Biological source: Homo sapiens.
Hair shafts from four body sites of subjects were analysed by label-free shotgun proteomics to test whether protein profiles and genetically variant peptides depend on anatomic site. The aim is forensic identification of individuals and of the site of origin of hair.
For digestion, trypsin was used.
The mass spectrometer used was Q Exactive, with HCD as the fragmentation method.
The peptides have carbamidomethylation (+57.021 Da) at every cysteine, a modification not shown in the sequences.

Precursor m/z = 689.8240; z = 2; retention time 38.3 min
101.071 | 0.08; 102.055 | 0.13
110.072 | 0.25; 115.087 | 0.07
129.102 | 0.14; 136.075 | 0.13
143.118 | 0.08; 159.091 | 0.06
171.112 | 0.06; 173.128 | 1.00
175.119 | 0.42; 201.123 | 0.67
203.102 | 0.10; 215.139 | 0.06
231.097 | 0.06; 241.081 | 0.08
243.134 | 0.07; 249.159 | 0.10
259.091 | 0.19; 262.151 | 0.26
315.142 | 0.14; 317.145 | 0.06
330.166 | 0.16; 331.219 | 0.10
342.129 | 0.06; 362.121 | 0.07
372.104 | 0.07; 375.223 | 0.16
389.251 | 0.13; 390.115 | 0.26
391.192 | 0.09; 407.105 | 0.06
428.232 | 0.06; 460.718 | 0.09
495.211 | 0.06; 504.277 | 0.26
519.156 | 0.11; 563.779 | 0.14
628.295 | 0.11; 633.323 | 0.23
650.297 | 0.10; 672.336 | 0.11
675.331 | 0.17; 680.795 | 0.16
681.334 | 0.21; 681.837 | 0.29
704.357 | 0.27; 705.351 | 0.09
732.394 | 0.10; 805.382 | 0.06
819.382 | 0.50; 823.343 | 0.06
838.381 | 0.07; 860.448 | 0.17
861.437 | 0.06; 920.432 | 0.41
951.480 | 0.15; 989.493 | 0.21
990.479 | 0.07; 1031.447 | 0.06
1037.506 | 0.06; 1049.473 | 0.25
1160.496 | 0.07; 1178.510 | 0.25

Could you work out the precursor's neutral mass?
1377.633 Da, which is the difference m/z − 1.00728 multiplied by 2.

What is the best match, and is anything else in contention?
SLEETN[Deamidated]AELESR (prob. 90%)

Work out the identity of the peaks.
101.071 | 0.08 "?"; 102.055 | 0.13 "imm E"
110.072 | 0.25 "?"; 115.087 | 0.07 "?"
129.102 | 0.14 "?"; 136.075 | 0.13 "?"
143.118 | 0.08 "?"; 159.091 | 0.06 "?"
171.112 | 0.06 "?"; 173.128 | 1.00 "a2"
175.119 | 0.42 "y1"; 201.123 | 0.67 "b2"
203.102 | 0.10 "ET-28 internal"; 215.139 | 0.06 "LE-28 internal"
231.097 | 0.06 "ET internal"; 241.081 | 0.08 "EE-18 internal"
243.134 | 0.07 "LE internal"; 249.159 | 0.10 "?"
259.091 | 0.19 "EE internal"; 262.151 | 0.26 "y2"
315.142 | 0.14 "?"; 317.145 | 0.06 "?"
330.166 | 0.16 "b3"; 331.219 | 0.10 "?"
342.129 | 0.06 "?"; 362.121 | 0.07 "?"
372.104 | 0.07 "?"; 375.223 | 0.16 "?"
389.251 | 0.13 "?"; 390.115 | 0.26 "?"
391.192 | 0.09 "y3"; 407.105 | 0.06 "?"
428.232 | 0.06 "?"; 460.718 | 0.09 "y8^2"
495.211 | 0.06 "?"; 504.277 | 0.26 "y4"
519.156 | 0.11 "?"; 563.779 | 0.14 "?"
628.295 | 0.11 "?"; 633.323 | 0.23 "y5"
650.297 | 0.10 "?"; 672.336 | 0.11 "?"
675.331 | 0.17 "?"; 680.795 | 0.16 "?"
681.334 | 0.21 "?"; 681.837 | 0.29 "?"
704.357 | 0.27 "y6"; 705.351 | 0.09 "?"
732.394 | 0.10 "?"; 805.382 | 0.06 "?"
819.382 | 0.50 "y7"; 823.343 | 0.06 "?"
838.381 | 0.07 "?"; 860.448 | 0.17 "?"
861.437 | 0.06 "?"; 920.432 | 0.41 "y8"
951.480 | 0.15 "?"; 989.493 | 0.21 "?"
990.479 | 0.07 "?"; 1031.447 | 0.06 "?"
1037.506 | 0.06 "?"; 1049.473 | 0.25 "y9"
1160.496 | 0.07 "y10-18"; 1178.510 | 0.25 "y10"

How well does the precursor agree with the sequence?
The theoretical value, m/z 689.8203, yields a relative error of +5.4 ppm.

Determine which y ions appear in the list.
y1, y2, y3, y4, y5, y6, y7, y8, y9 and y10.

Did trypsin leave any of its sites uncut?
No, none.